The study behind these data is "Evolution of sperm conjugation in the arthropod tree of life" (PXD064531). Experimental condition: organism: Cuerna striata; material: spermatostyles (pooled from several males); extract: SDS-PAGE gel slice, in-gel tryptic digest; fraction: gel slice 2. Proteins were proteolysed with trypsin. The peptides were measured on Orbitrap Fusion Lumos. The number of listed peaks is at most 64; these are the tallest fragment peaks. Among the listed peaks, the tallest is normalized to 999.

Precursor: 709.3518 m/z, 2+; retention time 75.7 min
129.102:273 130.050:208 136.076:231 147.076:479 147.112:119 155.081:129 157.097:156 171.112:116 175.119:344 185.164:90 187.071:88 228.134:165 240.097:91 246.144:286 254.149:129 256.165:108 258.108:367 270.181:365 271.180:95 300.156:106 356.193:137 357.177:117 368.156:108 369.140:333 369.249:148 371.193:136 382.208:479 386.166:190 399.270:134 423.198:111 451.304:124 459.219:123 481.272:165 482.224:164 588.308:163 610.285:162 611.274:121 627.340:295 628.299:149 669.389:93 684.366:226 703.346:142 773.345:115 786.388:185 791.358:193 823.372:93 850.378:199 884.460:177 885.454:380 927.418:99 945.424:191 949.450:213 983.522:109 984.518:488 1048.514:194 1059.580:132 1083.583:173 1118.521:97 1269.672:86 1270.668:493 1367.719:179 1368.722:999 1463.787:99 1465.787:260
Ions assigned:
m/z 147.076: y1
m/z 246.144: y2
m/z 627.340: y6
m/z 258.108: b2
m/z 386.166: b3
m/z 628.299: b5
m/z 791.358: b6
m/z 945.424: b8
m/z 130.050: y1-NH3
m/z 228.134: y2-H2O
m/z 356.193: y3-H2O
m/z 357.177: y3-NH3
m/z 240.097: b2-H2O
m/z 368.156: b3-H2O
m/z 369.140: b3-NH3
m/z 482.224: b4-NH3
m/z 610.285: b5-H2O
m/z 611.274: b5-NH3
m/z 773.345: b6-H2O
m/z 927.418: b8-H2O
m/z 254.149: int. PGV
m/z 371.193: int. EQL
m/z 382.208: int. PGVQ
m/z 136.076: immonium Y
Top candidate: QEQLEYPGVQVQ
Posterior probability: 0.99
Modified residues: none | Monoisotopic mass: 1416.6885 Da | Share of listed intensity explained: 38% | Precursor neutral mass: 1416.689 Da | Specificity: one end was not made by the enzyme